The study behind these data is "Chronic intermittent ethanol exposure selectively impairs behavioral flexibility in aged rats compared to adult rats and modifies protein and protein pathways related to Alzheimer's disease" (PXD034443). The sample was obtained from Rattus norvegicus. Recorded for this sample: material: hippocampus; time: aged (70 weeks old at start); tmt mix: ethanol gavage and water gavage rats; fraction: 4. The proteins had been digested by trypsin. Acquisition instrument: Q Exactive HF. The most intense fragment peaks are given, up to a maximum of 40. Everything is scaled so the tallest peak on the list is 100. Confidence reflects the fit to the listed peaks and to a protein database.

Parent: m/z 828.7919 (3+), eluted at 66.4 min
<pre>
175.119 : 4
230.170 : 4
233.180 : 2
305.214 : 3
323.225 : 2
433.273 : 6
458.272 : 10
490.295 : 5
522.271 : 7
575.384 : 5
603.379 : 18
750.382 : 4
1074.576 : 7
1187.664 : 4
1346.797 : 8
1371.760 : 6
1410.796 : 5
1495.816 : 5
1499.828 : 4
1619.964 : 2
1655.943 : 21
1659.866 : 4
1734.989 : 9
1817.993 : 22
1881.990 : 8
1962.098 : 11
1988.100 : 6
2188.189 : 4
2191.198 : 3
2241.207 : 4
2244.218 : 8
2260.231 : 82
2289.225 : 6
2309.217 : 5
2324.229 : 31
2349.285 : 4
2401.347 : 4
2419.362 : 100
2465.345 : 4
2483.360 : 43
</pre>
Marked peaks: 175.119 (y1 +R), 522.271 (y4 +SLM(ox)), 750.382 (y6 +ID), 1410.796 (y9 +IK(tmtpro)D), 1881.990 (y14), 433.273 (b1 +(tmtpro)-Q), 490.295 (b2 +G), 603.379 (b3 +L), 1074.576 (b8), 1187.664 (b9 +I), 1619.964 (b10 +K(tmtpro)), 1734.989 (b11 +D), 458.272 (y4-CH4SO), 1346.797 (y9-CH4SO), 1817.993 (y14-CH4SO), 1988.100 (y16-CH4SO), 575.384 (a3), 305.214 (intact tag)
Rank 1: (tmtpro)-QGLPATSDIK(tmtpro)DIDSLM(ox)R
Estimated confidence: firm, 99%
Formula: C94[13C]14H184N24[15N]4O35S | Calculated monoisotopic mass: 2483.3551 Da | Intensity explained: 27% | Neutral mass: 2483.354 Da